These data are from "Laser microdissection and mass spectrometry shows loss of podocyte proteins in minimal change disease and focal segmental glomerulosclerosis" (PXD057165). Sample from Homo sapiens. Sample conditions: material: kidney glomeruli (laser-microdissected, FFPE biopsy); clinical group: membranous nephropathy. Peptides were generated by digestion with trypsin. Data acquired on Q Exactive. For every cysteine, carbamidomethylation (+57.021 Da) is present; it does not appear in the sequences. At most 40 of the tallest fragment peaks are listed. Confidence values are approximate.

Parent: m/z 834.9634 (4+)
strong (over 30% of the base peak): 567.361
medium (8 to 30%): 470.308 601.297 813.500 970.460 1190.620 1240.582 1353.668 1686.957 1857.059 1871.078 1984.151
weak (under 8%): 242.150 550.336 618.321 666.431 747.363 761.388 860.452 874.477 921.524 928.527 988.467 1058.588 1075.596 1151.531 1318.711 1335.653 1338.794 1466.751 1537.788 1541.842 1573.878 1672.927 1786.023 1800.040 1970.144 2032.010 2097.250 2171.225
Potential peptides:
  QLYNVEATSYALLALLQLK[Methyl]DFDFVPPVVR, 55%
Measured neutral mass: 3335.824 Da
Peak identities: 242.150 b2; 470.308 y4; 550.336 y5-17; 567.361 y5; 601.297 b5-17; 618.321 b5; 666.431 y6; 747.363 b6; 813.500 y7; 928.527 y8; 988.467 b9-18; 1075.596 y9; 1151.531 b10-18; 1190.620 y10; 1240.582 b11; 1335.653 b12-18; 1353.668 b12; 1466.751 b13; 1537.788 b14; 1573.878 y13; 1686.957 y14; 1800.040 y15; 1871.078 y16; 1984.151 y17; 2097.250 y18